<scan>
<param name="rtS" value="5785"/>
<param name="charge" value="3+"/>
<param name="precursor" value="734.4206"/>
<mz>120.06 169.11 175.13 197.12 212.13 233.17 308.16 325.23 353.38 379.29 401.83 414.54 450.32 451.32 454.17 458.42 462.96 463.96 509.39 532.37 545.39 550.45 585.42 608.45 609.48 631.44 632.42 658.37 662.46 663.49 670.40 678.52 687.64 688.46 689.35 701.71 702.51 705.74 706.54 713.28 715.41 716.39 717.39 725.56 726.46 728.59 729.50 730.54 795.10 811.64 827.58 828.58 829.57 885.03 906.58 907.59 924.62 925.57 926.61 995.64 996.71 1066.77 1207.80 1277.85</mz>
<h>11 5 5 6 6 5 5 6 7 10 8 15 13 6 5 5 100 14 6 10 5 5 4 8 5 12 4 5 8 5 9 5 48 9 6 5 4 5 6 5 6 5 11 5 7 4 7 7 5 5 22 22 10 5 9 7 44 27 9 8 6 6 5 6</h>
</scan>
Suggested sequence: GYPNLLAVPPLAAPPVVGGSGVR
Est. probability: 0.99
PTMs: none; Formula: C102H165N27O27; Monoisotopic mass: 2200.2368 Da; Error: +1.4 ppm; Backbone bonds with an ion: 11 of 22; Protein's organism: Toxoplasma gondii; Observed mass: 2200.240 Da; Residues whose order the peaks leave open: G1-L5, P9-L11, P15-V16, G18-V22
Annotated peaks:
y1 175.13
y9^2 414.54
y10^2 462.96
y6 532.37
b5 545.39
y7 631.44
y7 13C 632.42
b6 658.37
y15-18^2 678.52
y15^2 687.64
b7 729.50
y9 827.58
y10-18 906.58
y10 924.62
y11 995.64
y11 13C 996.71
y12 1066.77
b13 1277.85

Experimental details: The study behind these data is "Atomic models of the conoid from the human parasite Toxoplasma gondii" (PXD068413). Organism: Toxoplasma gondii. Protein digestion was performed with trypsin. The mass spectrometer was Orbitrap Eclipse. Fragment masses are of low resolution, good to about 0.5 m/z.